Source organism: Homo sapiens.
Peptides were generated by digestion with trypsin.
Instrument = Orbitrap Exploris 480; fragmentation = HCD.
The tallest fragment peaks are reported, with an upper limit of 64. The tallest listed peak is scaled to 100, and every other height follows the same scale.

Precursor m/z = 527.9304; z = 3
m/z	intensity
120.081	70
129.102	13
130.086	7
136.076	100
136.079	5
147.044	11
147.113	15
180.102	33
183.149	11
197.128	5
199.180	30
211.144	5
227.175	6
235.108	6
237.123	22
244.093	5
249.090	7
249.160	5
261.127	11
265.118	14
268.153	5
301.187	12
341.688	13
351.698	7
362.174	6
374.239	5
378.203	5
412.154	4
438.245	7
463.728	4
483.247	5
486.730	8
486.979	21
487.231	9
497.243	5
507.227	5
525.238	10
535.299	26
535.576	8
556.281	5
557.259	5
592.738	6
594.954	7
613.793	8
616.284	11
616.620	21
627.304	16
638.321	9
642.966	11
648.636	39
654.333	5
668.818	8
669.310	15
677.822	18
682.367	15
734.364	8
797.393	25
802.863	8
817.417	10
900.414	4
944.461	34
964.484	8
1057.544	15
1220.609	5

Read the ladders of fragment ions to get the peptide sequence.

The precursor, m/z 527.9304 with charge state 3+, has neutral mass 1580.769 Da.

Take water plus a proton (19.018) as the start and read the y series from the C-terminus:
y1 147.113: +128.095 = K
y3 301.187: +154.074 = a gap that could be G + P
y4 438.245: +137.058 = H
y5 535.299: +97.054 = P
y6 682.367: +147.068 = F
y7 797.393: +115.026 = D
y8 944.461: +147.068 = F
y9 1057.544: +113.083 = L/I
y10 1220.609: +163.065 = Y
Remaining mass between the last y ion and MH+: 361.17 = an unassigned stretch

For the b series, read from the N-terminus and start from a proton (1.007):
b2 261.127: +260.120 = a gap that could be L/I + M(+15.99), or P + Y
b3 362.174: +101.047 = T
b4 525.238: +163.064 = Y
b5 638.321: +113.083 = L/I
b7 900.414: +262.093 = a gap that could be D + F, or M + M

Reading, N- to C-terminus: [260.120 Da]TYLFDFPH[154.074 Da]K (unresolved stretches are given as masses). L is written for L/I.

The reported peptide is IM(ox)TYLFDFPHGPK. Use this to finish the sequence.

260.120: IM(ox), 260.119 by calculation
154.074: GP, 154.074 by calculation
The whole peptide comes to 1580.770 Da, against 1580.769 measured.

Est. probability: 0.99
Peak identities:
* 136.08 = immonium Y
* 120.08 = immonium F
* 944.46 = y8
* 535.30 = y5
* 797.39 = y7
* 237.12 = internal TY-CO
* 1057.54 = y9
* 147.11 = y1
* 682.37 = y6
* 265.12 = internal TY
* 129.10 = y1-H2O
* 341.69 = y6++
* 301.19 = y3
* 261.13 = b2
* 525.24 = b4
* 638.32 = b5
* 249.09 = internal M(ox)T
* 438.25 = y4
* 130.09 = y1-NH3
* 362.17 = b3
* 268.15 = y5++
* 1220.61 = y10
* 378.20 = internal TYL
* 507.23 = b4-H2O
* 497.24 = a4
* 197.13 = b2-CH4SO
* 900.41 = b7
* 412.15 = internal M(ox)TY
* 463.73 = y8-H2O++